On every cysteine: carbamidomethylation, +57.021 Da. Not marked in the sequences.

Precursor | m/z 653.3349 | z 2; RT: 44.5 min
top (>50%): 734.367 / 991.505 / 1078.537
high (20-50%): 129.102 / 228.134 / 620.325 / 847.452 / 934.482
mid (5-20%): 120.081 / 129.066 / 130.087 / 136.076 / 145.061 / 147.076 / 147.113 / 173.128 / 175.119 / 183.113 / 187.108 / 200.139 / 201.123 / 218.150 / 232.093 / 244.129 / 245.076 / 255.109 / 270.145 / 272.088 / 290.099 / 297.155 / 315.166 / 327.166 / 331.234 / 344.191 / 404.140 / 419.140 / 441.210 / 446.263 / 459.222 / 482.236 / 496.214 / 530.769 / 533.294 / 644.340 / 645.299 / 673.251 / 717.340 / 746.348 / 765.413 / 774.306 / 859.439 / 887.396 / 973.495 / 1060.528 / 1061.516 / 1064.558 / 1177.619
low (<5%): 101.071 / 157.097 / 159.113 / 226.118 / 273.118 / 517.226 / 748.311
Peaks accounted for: y1 147.113, y2 218.150, y3 331.234, y4 446.263, y5 533.294, y6 620.325, y7 734.367, y8 847.452, y9 934.482, y10 991.505, y11 1078.537, b2 129.066, b3 228.134, b4 315.166, b6 459.222, y1-H2O 129.102, y1-NH3 130.087, y2-NH3 201.123, y7-NH3 717.340, y10-H2O 973.495, y11-H2O 1060.528, y11-NH3 1061.516, y11-H2O^2 530.769, b4-H2O 297.155, b6-H2O 441.210, a2 101.071, a3 200.139, internal SG 145.061, internal GV 157.097, internal VS-CO 159.113, internal VS 187.108, internal GVS-H2O 226.118, internal SGS 232.093, internal GVS 244.129, internal SSD-H2O 272.088, internal SSD 290.099, internal NSSD 404.140
Best hit: AGVSGSLNSSDLAK (0.99)
Mods: none | Elemental formula: C53H92N16O22 | Monoisotopic mass: 1304.6572 Da | Neutral mass: 1304.655 Da | Stretches of unproven order: A1-G2

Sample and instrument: The biological material was derived from Segatella baroniae B14. Experimental condition: strain: B14; material: cells; medium: M2-B. Proteolysis: trypsin. Tandem mass spectra were obtained on Q Exactive HF by means of HCD fragmentation.